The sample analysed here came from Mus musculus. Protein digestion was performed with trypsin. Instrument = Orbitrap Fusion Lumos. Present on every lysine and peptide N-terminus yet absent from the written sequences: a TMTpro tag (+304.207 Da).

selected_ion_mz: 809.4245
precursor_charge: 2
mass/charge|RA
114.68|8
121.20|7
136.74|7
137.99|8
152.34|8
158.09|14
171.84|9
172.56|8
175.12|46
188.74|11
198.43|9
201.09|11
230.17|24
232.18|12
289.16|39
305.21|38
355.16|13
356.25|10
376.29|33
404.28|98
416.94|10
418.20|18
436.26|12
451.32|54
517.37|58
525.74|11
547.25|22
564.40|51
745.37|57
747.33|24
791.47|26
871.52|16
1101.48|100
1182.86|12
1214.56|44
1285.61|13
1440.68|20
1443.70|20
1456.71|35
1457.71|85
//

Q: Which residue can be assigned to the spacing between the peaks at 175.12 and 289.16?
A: The gap comes to 114.04. The residue that fits is asparagine (N), residue mass 114.04.

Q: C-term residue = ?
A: Residue: arginine (R).

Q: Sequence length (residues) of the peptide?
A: The peptide has 11 residues.

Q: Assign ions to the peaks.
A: {"y1": 175.12, "y2": 289.16, "y3": 418.20, "y4": 547.25, "y6": 747.33, "y9": 1101.48, "y10": 1214.56, "b1": 404.28, "b2": 517.37, "b5": 871.52, "y1-17": 158.09, "a1": 376.29, "internal EA": 201.09, "internal PQE": 355.16, "intact tag": 305.21}

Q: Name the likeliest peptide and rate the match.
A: VLPQEAEEENR (99%)

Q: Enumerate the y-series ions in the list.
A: y1, y2, y3, y4, y6, y9 and y10.

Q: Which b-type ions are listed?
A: b1, b2 and b5.

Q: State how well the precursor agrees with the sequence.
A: Error +0.9 ppm vs. calculated m/z 809.4238.

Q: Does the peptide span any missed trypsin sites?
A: Missed cleavages: none.